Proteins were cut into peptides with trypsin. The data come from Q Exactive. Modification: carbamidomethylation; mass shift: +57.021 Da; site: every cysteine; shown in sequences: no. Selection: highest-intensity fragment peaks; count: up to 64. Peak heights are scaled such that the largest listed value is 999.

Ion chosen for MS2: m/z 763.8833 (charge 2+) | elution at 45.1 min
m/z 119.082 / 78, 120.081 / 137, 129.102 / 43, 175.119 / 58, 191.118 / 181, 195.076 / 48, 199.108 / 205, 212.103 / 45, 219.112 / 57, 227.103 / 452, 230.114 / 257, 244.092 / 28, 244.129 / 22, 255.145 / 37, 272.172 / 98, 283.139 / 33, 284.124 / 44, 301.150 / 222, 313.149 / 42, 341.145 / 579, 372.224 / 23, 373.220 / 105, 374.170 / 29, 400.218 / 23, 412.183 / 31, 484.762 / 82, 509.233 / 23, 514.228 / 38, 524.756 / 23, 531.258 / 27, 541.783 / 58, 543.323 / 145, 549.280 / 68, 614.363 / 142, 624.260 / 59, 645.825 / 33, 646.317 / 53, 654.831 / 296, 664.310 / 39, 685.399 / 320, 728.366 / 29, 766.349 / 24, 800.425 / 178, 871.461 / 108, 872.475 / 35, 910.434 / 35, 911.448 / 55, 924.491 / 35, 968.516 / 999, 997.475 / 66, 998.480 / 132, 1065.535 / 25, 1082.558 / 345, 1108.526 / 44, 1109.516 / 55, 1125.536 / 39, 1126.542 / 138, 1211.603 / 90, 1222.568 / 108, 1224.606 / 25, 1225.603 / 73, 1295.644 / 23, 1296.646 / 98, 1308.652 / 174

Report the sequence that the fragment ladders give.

For precursor m/z 763.8833 and charge 2+: neutral mass 1525.752 Da.

Starting from water plus a proton (19.018), the y series reads from the C-terminus:
y1 175.119: +156.101 = R
y2 272.172: +97.053 = P
y3 373.220: +101.048 = T
y5 543.323: +170.103 = perhaps A + V, or G + L/I (order unknown)
y6 614.363: +71.040 = A
y7 685.399: +71.036 = A
y8 800.425: +115.026 = D
y9 871.461: +71.036 = A
y10 968.516: +97.055 = P
y11 1082.558: +114.042 = N
y12 1211.603: +129.045 = E
y13 1308.652: +97.049 = P
MH+ - last y ion: 218.11 = perhaps A + F (order unknown)

Combined: <218.11>PENPADAA<170.103>TPR. These steps give only the mass of each gap.

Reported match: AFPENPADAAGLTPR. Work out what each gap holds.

218.11 = AF (calculated 218.106)
170.103 = GL (calculated 170.106)
Whole peptide: calculated 1525.753 Da, measured 1525.752.

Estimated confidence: 99%
Labelled peaks: 120.081 = immonium F | 175.119 = y(1) | 191.118 = a(2) | 199.108 = internal TP | 212.103 = internal NP | 219.112 = b(2) | 227.103 = internal PE | 244.092 = internal EN | 255.145 = y(2)-NH3 | 272.172 = y(2) | 283.139 = internal NPA | 284.124 = internal PAD | 341.145 = internal PEN | 373.220 = y(3) | 374.170 = internal FPE | 412.183 = internal ENPA | 484.762 = y(10)²⁺ | 509.233 = internal PENPA | 541.783 = y(11)²⁺ | 543.323 = y(5) | 614.363 = y(6) | 624.260 = internal PENPAD | 645.825 = y(13)-H2O²⁺ | 646.317 = y(13)-NH3²⁺ | 654.831 = y(13)²⁺ | 685.399 = y(7) | 728.366 = y(14)²⁺ | 800.425 = y(8) | 871.461 = y(9) | 968.516 = y(10) | 1065.535 = y(11)-NH3 | 1082.558 = y(11) | 1211.603 = y(12) | 1308.652 = y(13)